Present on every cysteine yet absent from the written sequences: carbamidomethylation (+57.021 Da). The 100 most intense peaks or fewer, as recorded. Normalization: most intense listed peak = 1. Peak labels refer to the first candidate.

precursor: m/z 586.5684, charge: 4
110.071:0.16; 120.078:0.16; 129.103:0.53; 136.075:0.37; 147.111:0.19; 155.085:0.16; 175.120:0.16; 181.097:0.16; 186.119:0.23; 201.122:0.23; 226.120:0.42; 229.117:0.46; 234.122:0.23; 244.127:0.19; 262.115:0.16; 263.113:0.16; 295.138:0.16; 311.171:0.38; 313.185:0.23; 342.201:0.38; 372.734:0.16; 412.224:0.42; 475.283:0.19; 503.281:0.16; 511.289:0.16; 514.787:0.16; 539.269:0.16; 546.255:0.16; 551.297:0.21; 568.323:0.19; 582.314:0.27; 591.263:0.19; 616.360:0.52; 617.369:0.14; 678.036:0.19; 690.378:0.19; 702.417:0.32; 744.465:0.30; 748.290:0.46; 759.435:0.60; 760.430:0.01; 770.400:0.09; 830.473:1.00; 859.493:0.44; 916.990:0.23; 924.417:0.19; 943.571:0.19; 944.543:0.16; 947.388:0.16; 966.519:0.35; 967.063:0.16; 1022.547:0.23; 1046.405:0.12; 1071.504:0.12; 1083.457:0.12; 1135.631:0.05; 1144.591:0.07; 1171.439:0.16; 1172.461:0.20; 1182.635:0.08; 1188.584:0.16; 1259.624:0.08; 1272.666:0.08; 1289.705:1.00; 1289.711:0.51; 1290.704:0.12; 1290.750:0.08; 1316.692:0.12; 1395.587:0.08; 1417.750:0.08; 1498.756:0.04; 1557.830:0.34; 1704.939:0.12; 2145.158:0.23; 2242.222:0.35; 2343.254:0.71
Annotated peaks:
- 129.103: y1-H2O
- 136.075: imm. Y
- 147.111: y1
- 181.097: b2-H2O
- 295.138: b3-H2O
- 311.171: internal PNV
- 313.185: internal NVV
- 372.734: y6++
- 412.224: b4
- 503.281: y4
- 511.289: b5
- 546.255: internal PGLYD
- 568.323: y9++
- 582.314: precursor-NH3++++
- 616.360: y5
- 617.369: y5 iso1
- 744.465: y6
- 859.493: y7
- 916.990: y16++
- 966.519: y17++
- 1022.547: y8
- 1135.631: y9
- 1272.666: y11-NH3
- 1289.711: y11
- 1290.704: y11 iso1
- 2145.158: y19
- 2242.222: y20
- 2343.254: precursor
Candidates:
  TPNVVEATNKPGLYDKLENLK (99%)
Mods: none
Chemical formula: C104H171N27O34
Calculated monoisotopic mass: 2342.2482 Da
Precursor error: -1.6 ppm
Bond coverage: 12 of 20
Precursor neutral mass: 2342.244 Da
Order not shown by the fragments: N3-V4, E6-K10, P11-G12, E18-L20

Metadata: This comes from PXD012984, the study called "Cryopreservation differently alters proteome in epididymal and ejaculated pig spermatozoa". This one is from Sus scrofa domesticus. Sample details: material: spermatozoa. Cleavage enzyme: trypsin. The mass spectrometer used for acquisition was TripleTOF 5600.